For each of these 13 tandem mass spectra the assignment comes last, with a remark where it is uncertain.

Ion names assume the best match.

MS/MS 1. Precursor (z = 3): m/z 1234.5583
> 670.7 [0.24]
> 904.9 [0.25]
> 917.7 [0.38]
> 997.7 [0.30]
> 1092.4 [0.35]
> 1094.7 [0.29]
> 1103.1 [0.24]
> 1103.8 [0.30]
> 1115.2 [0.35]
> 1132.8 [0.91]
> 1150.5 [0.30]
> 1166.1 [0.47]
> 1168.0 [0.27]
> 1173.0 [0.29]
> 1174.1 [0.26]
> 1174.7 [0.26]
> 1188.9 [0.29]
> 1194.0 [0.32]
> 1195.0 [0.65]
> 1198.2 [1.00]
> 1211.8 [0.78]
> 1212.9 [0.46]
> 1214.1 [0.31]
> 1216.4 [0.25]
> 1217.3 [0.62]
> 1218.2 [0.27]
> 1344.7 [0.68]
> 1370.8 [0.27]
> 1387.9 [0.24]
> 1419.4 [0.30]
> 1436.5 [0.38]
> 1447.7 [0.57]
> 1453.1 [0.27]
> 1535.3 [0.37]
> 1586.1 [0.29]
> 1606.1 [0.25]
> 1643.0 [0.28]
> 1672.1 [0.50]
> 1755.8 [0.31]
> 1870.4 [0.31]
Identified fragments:
  1211.8 y10
  1586.1 y14
  917.7 y16++ +TM(+15.99)
  1132.8 y20++
  1436.5 y25++
  1672.1 b30++
  1173.0 b22-H2O++
  1212.9 y10 isotope
Shortlist:
1. SSLLGDEEGNSYWGFLLTM(+15.99)GSTEGNM(+15.99)YALWNAR - 0.70

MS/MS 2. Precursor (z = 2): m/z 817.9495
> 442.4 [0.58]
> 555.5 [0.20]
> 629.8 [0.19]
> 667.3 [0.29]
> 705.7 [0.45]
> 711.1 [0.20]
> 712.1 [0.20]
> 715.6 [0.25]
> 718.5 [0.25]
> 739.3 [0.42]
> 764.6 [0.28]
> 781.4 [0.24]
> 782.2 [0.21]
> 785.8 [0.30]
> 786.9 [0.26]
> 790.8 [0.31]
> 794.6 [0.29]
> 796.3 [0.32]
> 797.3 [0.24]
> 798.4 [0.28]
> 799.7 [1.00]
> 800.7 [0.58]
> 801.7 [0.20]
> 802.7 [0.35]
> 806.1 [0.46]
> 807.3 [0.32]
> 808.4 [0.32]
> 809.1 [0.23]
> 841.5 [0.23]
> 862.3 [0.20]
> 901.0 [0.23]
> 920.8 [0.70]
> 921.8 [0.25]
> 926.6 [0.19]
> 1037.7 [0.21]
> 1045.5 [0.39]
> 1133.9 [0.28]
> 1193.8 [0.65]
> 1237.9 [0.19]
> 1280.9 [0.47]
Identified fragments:
  442.4 y4
  555.5 y5 +I
  718.5 y6 +Y
  920.8 y8 +SD
  1133.9 y10 +NV
  1280.9 y11 +F
  715.6 b7
  802.7 b8 +S
  1193.8 b11 +DYI
  809.1 prec-H2O++
  921.8 y8 isotope
Shortlist:
1. LAGIFNVSDYIPGIR - 0.90

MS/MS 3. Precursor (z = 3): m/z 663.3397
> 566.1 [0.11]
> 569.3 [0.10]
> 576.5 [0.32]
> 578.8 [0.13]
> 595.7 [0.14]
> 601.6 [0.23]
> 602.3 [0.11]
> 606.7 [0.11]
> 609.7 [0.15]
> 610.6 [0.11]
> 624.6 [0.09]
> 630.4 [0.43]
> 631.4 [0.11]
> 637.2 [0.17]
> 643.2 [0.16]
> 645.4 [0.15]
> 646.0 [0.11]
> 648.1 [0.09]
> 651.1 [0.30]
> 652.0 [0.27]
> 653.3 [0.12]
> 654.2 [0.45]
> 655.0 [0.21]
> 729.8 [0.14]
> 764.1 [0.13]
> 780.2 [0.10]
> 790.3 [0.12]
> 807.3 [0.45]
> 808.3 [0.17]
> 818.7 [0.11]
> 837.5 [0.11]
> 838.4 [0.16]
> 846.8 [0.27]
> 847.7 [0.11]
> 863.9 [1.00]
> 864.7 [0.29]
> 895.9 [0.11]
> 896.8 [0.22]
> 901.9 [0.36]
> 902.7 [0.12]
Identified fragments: none made
Shortlist: no confident match

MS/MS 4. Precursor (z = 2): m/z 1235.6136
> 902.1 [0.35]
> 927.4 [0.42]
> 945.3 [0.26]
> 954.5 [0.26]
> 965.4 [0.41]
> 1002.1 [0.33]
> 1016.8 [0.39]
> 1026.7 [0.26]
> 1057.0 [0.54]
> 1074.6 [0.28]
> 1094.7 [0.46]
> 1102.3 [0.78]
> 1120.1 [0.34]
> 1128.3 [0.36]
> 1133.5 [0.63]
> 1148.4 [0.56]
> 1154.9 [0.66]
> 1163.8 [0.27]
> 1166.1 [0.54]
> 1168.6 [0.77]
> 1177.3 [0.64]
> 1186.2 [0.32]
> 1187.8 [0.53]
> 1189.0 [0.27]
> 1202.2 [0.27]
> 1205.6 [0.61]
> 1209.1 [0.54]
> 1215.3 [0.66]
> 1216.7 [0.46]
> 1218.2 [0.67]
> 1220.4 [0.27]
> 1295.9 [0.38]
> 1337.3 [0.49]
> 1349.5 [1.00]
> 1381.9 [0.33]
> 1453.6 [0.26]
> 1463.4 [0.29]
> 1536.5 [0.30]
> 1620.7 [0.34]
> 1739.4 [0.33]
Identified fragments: none made
Shortlist: no confident match

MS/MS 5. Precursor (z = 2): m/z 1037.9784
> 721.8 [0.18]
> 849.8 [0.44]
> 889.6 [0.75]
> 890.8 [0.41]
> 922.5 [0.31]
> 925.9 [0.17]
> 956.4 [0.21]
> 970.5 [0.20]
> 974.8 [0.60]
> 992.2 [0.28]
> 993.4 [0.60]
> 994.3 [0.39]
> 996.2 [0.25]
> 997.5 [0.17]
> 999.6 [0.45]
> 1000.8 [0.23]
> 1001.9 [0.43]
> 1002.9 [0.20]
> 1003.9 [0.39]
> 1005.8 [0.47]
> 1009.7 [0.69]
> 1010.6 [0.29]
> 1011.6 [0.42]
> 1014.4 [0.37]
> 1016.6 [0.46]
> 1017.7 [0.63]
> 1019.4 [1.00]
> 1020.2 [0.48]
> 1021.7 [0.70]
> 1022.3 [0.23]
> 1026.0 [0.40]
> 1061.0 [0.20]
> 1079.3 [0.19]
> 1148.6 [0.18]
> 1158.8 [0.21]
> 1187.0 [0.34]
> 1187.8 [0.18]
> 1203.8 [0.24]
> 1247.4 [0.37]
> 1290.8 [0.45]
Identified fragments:
  889.6 y9
  1017.7 y10 +Q
  1203.8 y11 +W
  1290.8 y12 +S
  890.8 y9 isotope
Shortlist:
1. SSSQPNALSWQPSEASGDAR - 0.45

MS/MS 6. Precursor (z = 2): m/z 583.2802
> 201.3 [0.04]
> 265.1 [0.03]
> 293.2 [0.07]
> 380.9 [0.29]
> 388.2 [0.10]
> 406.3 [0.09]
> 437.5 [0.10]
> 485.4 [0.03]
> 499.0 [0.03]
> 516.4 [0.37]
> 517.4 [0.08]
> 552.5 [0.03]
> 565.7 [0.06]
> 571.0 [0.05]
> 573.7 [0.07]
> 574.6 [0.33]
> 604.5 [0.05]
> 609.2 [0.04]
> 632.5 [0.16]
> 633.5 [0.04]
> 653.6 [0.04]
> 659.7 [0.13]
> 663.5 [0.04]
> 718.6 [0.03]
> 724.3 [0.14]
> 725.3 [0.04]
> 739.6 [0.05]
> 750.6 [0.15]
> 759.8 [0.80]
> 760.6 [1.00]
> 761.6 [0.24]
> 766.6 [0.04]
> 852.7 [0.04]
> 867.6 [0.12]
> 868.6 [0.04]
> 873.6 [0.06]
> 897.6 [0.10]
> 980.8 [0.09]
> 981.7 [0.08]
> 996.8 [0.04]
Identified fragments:
  516.4 y4
  663.5 y5 +F
  760.6 y6 +P
  380.9 y6++
  873.6 y7 +L
  437.5 y7++
  293.2 b2 +EY
  406.3 b3 +L
  388.2 b3-H2O
  485.4 b4-H2O
  632.5 b5-H2O
  265.1 a2
  574.6 prec-H2O++
  517.4 y4 isotope
  761.6 y6 isotope
Shortlist:
1. EYLPFPEDR - 0.85

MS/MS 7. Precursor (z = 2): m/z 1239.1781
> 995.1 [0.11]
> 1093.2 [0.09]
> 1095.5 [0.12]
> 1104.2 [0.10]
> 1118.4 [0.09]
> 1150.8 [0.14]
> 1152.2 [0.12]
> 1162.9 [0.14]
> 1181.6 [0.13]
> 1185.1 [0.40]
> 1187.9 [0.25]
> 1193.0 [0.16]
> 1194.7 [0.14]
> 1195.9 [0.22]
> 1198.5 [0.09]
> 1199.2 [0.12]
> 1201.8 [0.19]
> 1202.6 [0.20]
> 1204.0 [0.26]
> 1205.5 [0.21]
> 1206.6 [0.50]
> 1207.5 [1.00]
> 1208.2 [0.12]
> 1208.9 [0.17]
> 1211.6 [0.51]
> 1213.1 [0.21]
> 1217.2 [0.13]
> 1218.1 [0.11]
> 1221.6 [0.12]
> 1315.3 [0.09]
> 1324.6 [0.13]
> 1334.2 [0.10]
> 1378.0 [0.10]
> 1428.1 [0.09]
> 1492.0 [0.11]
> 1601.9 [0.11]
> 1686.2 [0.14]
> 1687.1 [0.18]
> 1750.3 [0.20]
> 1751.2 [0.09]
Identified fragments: none made
Shortlist: not identified

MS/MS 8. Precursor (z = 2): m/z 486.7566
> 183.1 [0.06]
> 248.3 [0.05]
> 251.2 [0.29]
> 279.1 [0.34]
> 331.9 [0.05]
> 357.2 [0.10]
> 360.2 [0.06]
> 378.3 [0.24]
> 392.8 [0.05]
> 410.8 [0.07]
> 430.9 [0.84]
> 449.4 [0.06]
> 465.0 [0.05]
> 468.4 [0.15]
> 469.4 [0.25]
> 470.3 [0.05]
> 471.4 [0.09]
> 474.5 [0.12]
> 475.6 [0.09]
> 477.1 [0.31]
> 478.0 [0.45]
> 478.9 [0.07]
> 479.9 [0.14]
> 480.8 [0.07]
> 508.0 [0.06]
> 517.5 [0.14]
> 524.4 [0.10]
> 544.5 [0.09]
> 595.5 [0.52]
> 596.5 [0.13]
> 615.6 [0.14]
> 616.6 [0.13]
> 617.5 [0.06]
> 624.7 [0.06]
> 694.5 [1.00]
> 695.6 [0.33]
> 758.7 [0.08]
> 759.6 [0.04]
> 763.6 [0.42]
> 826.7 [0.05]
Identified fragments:
  248.3 y2 +TK
  524.4 y4 +YI
  595.5 y5 +A
  694.5 y6 +V
  279.1 b2 +DY
  378.3 b3 +V
  449.4 b4 +A
  360.2 b3-H2O
  251.2 a2
  478.0 prec-H2O++
  596.5 y5 isotope
  695.6 y6 isotope
Shortlist:
1. DYVAYITK - 0.70

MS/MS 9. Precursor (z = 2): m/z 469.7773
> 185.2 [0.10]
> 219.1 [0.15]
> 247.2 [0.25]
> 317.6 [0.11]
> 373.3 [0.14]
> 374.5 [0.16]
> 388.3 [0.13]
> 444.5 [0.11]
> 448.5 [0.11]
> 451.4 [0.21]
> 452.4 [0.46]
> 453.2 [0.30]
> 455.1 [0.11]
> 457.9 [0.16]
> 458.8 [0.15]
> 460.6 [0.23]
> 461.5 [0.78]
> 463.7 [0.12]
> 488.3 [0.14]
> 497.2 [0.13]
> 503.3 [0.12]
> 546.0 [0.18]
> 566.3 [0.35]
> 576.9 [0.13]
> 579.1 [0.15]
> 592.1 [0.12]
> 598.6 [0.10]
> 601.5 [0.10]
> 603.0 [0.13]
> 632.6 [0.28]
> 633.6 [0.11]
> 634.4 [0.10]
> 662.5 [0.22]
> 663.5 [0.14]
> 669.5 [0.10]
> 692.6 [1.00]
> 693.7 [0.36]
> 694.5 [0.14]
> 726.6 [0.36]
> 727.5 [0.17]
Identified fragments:
  451.4 y3 +IYR
  692.6 y5 +LQ
  247.2 b2 +FV
  488.3 b4 +LQ
  601.5 b5 +I
  219.1 a2
  693.7 y5 isotope
Shortlist:
1. FVLQIYR - 0.55

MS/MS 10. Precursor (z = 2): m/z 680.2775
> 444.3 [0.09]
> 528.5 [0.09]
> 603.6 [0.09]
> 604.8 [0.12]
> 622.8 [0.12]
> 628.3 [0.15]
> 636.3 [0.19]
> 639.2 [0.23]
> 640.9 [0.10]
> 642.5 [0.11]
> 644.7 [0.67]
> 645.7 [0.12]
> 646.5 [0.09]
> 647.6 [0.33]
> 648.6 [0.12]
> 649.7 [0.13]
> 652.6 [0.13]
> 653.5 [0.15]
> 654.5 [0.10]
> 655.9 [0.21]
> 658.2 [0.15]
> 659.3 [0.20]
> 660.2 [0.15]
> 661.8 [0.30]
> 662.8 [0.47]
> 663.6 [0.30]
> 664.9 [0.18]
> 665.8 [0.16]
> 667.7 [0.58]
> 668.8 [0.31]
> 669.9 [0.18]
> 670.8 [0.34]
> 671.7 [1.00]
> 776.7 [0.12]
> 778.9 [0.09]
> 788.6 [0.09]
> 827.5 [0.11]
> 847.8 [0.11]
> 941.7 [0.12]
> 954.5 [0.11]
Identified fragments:
  639.2 y5
  827.5 y7 +ST
  671.7 prec-H2O++
Shortlist:
1. GM(+15.99)DVNSTDFDSR - 0.45

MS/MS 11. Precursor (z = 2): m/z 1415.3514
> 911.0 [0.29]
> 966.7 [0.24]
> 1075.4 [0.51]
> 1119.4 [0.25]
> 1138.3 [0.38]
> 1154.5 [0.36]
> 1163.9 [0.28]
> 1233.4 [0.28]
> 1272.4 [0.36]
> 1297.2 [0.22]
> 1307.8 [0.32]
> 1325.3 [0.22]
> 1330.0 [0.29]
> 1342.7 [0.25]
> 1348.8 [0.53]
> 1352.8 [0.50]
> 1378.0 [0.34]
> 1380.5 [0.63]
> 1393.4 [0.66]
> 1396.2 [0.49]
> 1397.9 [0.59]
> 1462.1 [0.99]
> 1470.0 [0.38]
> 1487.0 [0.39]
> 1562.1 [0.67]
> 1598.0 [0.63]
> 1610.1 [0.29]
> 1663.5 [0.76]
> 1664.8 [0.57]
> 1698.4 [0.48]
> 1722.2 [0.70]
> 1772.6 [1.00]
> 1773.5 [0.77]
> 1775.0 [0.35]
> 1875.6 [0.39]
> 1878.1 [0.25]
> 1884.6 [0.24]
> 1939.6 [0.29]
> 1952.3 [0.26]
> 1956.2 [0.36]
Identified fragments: none made
Shortlist: unidentified

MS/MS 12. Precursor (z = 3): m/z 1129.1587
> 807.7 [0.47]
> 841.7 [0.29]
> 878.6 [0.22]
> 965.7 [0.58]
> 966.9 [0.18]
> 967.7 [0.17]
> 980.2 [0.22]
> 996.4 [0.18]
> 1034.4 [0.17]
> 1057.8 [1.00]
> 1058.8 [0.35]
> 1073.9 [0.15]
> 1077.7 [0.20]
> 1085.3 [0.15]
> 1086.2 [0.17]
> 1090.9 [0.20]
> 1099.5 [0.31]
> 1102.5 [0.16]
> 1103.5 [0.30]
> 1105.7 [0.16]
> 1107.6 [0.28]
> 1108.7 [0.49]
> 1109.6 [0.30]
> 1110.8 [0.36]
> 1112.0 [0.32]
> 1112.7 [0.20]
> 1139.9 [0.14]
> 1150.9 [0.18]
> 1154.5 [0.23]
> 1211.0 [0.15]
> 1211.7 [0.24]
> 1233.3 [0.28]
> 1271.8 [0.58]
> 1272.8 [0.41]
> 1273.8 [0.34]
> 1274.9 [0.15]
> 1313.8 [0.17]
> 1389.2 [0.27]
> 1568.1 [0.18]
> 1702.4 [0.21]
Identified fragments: none made
Shortlist: none found

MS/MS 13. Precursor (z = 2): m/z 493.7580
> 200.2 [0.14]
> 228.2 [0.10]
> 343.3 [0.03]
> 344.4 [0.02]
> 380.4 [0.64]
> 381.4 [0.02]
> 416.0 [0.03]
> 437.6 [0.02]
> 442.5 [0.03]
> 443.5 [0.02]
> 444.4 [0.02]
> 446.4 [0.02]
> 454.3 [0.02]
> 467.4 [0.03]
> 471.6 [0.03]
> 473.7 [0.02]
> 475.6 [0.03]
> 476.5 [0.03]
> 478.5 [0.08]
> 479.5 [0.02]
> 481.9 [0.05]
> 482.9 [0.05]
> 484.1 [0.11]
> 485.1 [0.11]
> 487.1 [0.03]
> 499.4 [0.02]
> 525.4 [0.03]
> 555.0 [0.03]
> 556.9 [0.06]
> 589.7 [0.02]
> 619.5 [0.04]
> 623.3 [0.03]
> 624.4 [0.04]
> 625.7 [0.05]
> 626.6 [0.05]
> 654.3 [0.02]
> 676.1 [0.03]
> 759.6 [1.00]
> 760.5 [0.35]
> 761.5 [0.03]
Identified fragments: none made
Shortlist: unidentified

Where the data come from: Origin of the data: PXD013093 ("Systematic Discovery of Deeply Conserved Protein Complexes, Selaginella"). Sample organism: Selaginella moellendorffii. Co-fractionation mass spectrometry of a native protein extract from the spike moss Selaginella moellendorffii to discover conserved protein complexes. One extract from green tissue was separated by size exclusion chromatography and by a triple-column ion exchange series, and each fraction was analysed by LC-MS/MS. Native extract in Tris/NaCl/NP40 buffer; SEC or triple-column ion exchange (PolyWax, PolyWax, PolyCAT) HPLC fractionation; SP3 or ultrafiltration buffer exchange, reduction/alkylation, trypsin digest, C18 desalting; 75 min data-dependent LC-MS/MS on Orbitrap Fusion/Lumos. Enzyme used for proteolysis: trypsin. Instrument | Orbitrap Fusion Lumos. Fragment masses are of low resolution, good to about 0.5 m/z.